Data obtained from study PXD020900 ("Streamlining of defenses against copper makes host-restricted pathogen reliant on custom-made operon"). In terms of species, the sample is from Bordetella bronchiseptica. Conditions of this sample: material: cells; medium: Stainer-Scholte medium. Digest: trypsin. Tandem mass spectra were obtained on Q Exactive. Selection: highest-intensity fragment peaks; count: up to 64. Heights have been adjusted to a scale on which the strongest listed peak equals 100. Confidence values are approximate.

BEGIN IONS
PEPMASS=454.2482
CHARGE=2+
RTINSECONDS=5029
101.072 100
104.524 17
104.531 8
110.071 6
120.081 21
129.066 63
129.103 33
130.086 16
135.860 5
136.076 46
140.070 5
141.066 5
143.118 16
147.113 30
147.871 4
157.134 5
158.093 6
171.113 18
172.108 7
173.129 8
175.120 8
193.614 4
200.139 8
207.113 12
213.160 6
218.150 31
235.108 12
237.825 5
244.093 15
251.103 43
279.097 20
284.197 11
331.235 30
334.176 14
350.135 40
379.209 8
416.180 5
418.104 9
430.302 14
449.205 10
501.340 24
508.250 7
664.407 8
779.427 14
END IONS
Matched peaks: 147.113 y1 +K, 218.150 y2 +A, 331.235 y3 +L, 430.302 y4 +V, 501.340 y5 +A, 664.407 y6 +Y, 779.427 y7 +D, 129.066 b2 +GA, 244.093 b3 +D, 129.103 y1-18, 130.086 y1-17, 200.139 y2-18, 101.072 a2, 143.118 int AV-28, 171.113 int AV, 207.113 int YA-28, 213.160 int VL, 235.108 int YA, 251.103 int DY-28, 279.097 int DY, 284.197 int AVL, 334.176 int YAV, 350.135 int ADY, 449.205 int DYAV, 136.076 Y immonium
Proposed peptide: GADYAVLAK 99%
Formula: C41H66N10O13 | Calculated mass: 906.4811 Da | Matched intensity: 82% | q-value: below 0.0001 | Neutral mass: 906.482 Da | Residues whose order the peaks leave open: G1-A2